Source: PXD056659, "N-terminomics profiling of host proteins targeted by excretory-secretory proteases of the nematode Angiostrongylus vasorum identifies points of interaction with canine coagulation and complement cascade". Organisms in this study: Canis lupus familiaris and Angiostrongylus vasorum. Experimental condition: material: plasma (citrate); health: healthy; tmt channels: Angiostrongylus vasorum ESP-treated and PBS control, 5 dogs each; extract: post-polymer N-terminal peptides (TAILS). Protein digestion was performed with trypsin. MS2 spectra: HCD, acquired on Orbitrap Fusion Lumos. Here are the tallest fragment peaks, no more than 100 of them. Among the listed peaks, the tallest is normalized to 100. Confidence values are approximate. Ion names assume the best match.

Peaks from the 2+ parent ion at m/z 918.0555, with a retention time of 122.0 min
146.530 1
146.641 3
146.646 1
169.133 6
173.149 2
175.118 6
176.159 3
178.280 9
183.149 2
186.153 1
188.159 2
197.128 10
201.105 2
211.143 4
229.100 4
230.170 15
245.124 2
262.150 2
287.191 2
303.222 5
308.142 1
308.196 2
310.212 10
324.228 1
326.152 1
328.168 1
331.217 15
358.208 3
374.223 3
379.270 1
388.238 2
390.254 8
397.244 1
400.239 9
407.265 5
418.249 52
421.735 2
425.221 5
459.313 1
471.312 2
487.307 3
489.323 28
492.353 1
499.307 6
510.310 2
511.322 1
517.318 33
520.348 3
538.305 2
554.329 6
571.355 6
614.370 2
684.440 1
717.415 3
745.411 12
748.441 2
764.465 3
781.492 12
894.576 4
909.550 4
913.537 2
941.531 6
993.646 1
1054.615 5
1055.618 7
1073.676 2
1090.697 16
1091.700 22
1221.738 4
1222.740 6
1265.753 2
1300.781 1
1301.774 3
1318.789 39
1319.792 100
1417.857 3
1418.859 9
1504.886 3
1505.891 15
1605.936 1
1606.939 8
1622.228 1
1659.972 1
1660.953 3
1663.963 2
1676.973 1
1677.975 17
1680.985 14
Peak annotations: 175.118 [y1 +R] | 262.150 [y2 +S] | 571.355 [y5 +PVL] | 684.440 [y6 +L] | 781.492 [y7 +P] | 894.576 [y8 +L] | 993.646 [y9 +V] | 1090.697 [y10 +P] | 1221.738 [y11 +M] | 1318.789 [y12 +P] | 1417.857 [y13 +V] | 1504.886 [y14 +S] | 331.217 [b1 +[+229.1629]-T] | 418.249 [b2 +S] | 517.318 [b3 +V] | 614.370 [b4 +P] | 745.411 [b5 +M] | 941.531 [b7 +PV] | 1054.615 [b8 +L] | 245.124 [y2-NH3] | 358.208 [y3-NH3] | 554.329 [y5-NH3] | 764.465 [y7-NH3] | 1073.676 [y10-NH3] | 1300.781 [y12-H2O] | 1301.774 [y12-NH3] | 400.239 [b2-H2O] | 499.307 [b3-H2O] | 303.222 [a1] | 390.254 [a2] | 489.323 [a3] | 717.415 [a5] | 913.537 [a7] | 169.133 [internal VP-CO] | 183.149 [internal LP-CO] | 197.128 [internal VP] | 201.105 [internal PM-CO] | 211.143 [internal LP] | 229.100 [internal PM] | 308.196 [internal PLP] | 310.212 [internal PVL] | 324.228 [internal LPL] | 326.152 [internal PMP] | 328.168 [internal VPM] | 397.244 [internal PVLS] | 407.265 [internal PVLP] | 425.221 [internal VPMP] | 520.348 [internal PVLPL] | 538.305 [internal PMPVL] | 230.170 [tag ion]
Putative IDs:
1. [+229.1629]-TSVPMPVLPLPVLSR: almost certain, 99%
Formula: C82[13C]4H148N19[15N]O21S
Calculated mass: 1834.0953 Da
Precursor mass error: +0.6 ppm
Share of listed intensity explained: 59%
Backbone bonds with an ion: 12 of 14
From protein: Histidine-rich glycoprotein (FETUB, A0A8C0NY37)
Neutral mass: 1834.096 Da
Termini: one end was not made by the enzyme
Order not shown by the fragments: P11-L13